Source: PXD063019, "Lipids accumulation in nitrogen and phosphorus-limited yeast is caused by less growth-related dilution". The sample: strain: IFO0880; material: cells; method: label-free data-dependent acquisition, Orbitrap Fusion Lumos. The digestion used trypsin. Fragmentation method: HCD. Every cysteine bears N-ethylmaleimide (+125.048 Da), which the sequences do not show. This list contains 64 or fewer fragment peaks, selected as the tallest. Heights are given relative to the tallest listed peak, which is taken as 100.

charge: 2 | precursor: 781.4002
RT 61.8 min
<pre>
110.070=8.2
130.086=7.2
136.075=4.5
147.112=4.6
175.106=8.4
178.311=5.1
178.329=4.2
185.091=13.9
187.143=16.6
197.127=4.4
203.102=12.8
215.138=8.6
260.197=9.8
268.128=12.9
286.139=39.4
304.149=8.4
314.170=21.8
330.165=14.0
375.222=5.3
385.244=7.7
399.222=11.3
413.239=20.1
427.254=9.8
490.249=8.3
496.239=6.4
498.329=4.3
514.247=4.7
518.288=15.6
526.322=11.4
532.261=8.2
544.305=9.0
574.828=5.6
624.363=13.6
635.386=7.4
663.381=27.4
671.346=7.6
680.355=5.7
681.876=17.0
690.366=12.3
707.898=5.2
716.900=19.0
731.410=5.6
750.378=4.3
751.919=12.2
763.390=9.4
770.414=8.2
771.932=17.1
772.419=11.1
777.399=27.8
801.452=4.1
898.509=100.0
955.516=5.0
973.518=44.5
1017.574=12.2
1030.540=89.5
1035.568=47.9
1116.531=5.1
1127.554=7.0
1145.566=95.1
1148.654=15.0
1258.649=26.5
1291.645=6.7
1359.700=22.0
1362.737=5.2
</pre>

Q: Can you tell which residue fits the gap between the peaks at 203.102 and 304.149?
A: A residue mass of 101.048, that of threonine (T), matches the observed gap of 101.047.

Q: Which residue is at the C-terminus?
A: Lysine, symbol K.

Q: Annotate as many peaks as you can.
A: y1 = 147.112, y2 = 260.197, y3 = 375.222, y4 = 490.249, y6 = 690.366, y7 = 777.399, y9 = 973.518, y10 = 1030.540, y11 = 1145.566, y12 = 1258.649, y13 = 1359.700, y13^2 = 680.355, b2 = 203.102, b3 = 304.149, b5 = 532.261, y1-NH3 = 130.086, y9-H2O = 955.516, y11-H2O = 1127.554, y13-H2O^2 = 671.346, b2-H2O = 185.091, b3-H2O = 286.139, b4-H2O = 399.222, b5-H2O = 514.247, a2 = 175.106, int TL-CO = 187.143, int PV = 197.127, int TL = 215.138, int TLD = 330.165

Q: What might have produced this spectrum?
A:
* TTTLDGPVSSIDDLK (prob. 99%)

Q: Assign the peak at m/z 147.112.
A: The m/z 147.112 peak is y1, meaning the last residue (K), charge 1+.

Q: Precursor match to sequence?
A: theoretical_mz=781.4014; error=-1.6 ppm.

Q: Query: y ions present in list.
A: y1, y2, y3, y4, y6, y7, y9, y10, y11, y12 and y13.

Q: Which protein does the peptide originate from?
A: Glutamine synthetase (RHTO0S_13e04434g, A0A061BC96, Rhodotorula toruloides), residues 45 to 59 (other genes whose proteins hold it: 1).